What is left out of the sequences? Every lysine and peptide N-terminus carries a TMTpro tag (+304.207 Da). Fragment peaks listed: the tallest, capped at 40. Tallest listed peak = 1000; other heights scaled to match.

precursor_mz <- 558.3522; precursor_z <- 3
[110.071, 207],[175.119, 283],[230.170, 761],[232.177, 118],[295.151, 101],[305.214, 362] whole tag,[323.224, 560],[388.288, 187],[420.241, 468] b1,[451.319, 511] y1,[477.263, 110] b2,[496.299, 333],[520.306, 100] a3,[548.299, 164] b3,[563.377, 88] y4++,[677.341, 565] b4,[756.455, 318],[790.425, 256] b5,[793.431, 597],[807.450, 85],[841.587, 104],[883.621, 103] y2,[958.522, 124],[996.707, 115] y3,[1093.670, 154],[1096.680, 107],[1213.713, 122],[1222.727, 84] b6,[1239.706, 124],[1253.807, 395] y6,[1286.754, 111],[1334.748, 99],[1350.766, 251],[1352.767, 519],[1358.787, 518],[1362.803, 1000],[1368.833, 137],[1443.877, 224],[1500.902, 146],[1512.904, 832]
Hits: {"DGAEIKK": 0.99}
Mods: only the fixed ones; Monoisotopic mass: 1672.0341 Da; Protein's organism: Mus musculus; Order not shown by the fragments: none

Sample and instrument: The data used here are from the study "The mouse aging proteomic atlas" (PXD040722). The sample under study is from Mus musculus. Sample conditions: strain: C57BL/6J; genotype: wild type; mixed in run: ages 6, 15, 24 and 30 months. The protease used was trypsin. The measurements were made on Orbitrap Fusion Lumos.